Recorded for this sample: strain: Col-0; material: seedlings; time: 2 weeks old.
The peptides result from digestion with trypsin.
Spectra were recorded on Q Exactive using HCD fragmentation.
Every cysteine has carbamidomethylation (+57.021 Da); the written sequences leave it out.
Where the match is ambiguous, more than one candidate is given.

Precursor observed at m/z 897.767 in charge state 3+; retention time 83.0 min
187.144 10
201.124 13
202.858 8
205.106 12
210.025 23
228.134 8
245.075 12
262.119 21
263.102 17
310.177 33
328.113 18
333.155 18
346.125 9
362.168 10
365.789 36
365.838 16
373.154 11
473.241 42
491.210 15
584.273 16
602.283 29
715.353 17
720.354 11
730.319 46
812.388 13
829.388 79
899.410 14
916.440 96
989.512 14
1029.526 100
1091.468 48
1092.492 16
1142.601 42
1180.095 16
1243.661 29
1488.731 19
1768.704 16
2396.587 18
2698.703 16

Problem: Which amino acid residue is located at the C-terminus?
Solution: Lysine (K).

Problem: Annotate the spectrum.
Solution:
310.177 y2+
473.241 y3+
602.283 y4+
916.440 y7+
1029.526 y8+
1142.601 y9+
1243.661 y10+
730.319 b7+
829.388 b8+
1091.468 b10+
584.273 y4-H2O+
812.388 y6-NH3+
899.410 y7-NH3+
201.124 int. LS
228.134 int. NI
245.075 int. DE
263.102 int. FD
328.113 int. DET-H2O
346.125 int. DET
362.168 int. VFD
373.154 int. DAW

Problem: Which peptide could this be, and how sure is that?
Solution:
  GDGKDAWVFDIDETLLSNIEYYK - 99%

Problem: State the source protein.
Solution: (thale cress) hypothetical protein (AT9943_LOCUS17021, A0A7G2F1H0), residues 101 to 123; the same sequence is also encoded elsewhere (other genes: 2).

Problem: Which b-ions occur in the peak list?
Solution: b7, b8 and b10.

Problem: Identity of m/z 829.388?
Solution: The ion b8+ gives the peak at m/z 829.388; it corresponds to the first 8 residues (GDGKDAWV), charge 1+.

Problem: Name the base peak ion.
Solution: The m/z 1029.526 peak is y8+, meaning the last 8 residues (LSNIEYYK), charge 1+.